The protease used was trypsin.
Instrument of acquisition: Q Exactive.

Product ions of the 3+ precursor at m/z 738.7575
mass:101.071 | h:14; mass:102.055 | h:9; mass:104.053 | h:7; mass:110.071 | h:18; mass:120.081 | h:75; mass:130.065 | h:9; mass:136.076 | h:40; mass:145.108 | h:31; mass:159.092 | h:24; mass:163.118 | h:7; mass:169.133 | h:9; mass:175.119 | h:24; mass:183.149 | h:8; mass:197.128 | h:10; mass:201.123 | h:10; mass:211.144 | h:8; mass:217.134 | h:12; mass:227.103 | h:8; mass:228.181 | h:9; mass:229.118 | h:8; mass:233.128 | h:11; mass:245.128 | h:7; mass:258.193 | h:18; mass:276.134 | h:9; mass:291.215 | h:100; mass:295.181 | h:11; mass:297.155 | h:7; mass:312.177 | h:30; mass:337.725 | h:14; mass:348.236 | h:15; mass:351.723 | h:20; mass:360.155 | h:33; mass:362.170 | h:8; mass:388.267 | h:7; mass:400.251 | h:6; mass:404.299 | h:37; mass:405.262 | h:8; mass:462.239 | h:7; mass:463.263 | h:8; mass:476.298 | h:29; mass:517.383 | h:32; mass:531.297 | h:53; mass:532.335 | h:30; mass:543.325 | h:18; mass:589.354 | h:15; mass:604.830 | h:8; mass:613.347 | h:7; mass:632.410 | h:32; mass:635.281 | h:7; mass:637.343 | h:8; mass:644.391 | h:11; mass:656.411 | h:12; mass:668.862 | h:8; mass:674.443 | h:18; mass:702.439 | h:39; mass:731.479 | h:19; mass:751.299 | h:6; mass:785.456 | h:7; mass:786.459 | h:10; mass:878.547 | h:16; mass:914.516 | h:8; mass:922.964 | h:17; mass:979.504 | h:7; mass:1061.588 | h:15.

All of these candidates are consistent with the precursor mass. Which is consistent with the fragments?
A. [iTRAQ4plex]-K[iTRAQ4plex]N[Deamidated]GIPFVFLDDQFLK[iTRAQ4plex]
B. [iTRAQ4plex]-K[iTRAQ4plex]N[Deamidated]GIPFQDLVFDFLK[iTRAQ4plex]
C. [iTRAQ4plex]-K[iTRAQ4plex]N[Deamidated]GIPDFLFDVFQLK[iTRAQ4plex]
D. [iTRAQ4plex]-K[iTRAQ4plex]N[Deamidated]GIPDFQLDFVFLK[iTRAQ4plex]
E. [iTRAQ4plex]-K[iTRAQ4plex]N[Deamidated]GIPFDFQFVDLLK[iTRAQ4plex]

E ([iTRAQ4plex]-K[iTRAQ4plex]N[Deamidated]GIPFDFQFVDLLK[iTRAQ4plex]). The number of matched b and y ions is 8 for A, 8 for B, 11 for C, 11 for D and 16 for E.

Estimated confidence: secure
Ions assigned:
- immonium Q, 101.071
- immonium F, 120.081
- cleaved tag, 145.108
- int. IP-28, 183.149
- int. DL-28, 201.123
- int. IP, 211.144
- int. PF-28, 217.134
- int. DL, 229.118
- int. PF, 245.128
- int. FQ, 276.134
- y1, 291.215
- b3^2, 295.181
- b4^2, 351.723
- int. PFD, 360.155
- int. FVD, 362.170
- b5^2, 400.251
- y2, 404.299
- y3, 517.383
- b7^2, 531.297
- b2, 532.335
- b3, 589.354
- b8^2, 604.830
- y4, 632.410
- int. PFDFQ, 635.281
- b9^2, 668.862
- a4, 674.443
- b4, 702.439
- y5, 731.479
- y6, 878.547
- b7, 1061.588